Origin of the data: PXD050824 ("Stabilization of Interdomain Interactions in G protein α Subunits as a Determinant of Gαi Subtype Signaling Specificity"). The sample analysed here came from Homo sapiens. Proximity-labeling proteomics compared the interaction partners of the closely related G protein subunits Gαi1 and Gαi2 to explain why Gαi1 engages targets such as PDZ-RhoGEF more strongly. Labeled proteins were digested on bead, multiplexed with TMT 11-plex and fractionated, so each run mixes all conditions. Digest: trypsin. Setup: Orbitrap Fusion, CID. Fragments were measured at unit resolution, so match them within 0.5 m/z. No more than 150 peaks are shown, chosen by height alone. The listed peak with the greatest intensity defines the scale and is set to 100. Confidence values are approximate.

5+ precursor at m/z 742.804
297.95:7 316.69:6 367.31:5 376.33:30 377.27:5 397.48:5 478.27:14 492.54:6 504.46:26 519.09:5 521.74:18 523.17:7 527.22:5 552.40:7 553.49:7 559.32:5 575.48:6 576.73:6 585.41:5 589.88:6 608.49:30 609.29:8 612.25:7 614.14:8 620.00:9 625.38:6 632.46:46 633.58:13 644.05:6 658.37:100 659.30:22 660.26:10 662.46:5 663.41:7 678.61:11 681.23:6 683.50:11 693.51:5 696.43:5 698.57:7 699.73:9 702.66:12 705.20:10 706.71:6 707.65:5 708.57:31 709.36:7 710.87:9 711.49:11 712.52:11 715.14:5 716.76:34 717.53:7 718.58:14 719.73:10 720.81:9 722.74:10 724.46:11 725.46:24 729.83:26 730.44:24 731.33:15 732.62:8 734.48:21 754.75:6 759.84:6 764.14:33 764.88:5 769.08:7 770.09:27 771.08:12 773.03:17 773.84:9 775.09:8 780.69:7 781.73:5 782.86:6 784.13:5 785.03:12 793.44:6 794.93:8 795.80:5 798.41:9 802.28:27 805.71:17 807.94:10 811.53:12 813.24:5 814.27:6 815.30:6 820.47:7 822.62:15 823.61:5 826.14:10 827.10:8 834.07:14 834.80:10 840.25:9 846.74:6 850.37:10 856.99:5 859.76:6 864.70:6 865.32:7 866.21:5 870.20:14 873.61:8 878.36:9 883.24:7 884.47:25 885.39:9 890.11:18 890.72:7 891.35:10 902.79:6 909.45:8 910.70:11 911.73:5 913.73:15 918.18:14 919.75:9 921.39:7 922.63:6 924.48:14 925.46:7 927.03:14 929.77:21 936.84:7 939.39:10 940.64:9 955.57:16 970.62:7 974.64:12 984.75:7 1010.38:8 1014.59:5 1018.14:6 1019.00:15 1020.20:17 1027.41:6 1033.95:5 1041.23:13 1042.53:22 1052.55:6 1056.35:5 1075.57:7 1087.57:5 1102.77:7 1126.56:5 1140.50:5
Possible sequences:
1. (+229.16)-EEAVPEASPVTQAGASVITVETVIQENVGAQK(+229.16) | high
PTMs: a TMT 6/10/11-plex tag on the N-terminus and a TMT 6/10/11-plex tag on K32 | Formula: C155[13C]8H271N39[15N]2O56 | Matched intensity: 27% | Protein's organism: Homo sapiens | Precursor neutral mass: 3708.984 Da | Order taken from the database: E1-A3, P5-E6, P9-V17, I18-T19, V20-E21, T22-V23, I24-Q25, E26-V28
What each peak is:
* 376.33 = y1
* 377.27 = y1+i
* 504.46 = y2
* 559.32 = b3
* 575.48 = y3
* 608.49 = y9²⁺
* 632.46 = y4
* 633.58 = y4+i
* 658.37 = b4
* 659.30 = b4+i
* 708.57 = y11²⁺
* 822.62 = y13²⁺
* 884.47 = b6
* 885.39 = b6+i
* 927.03 = b17²⁺
* 929.77 = y15²⁺
* 955.57 = b7
* 974.64 = y7
* 1042.53 = b8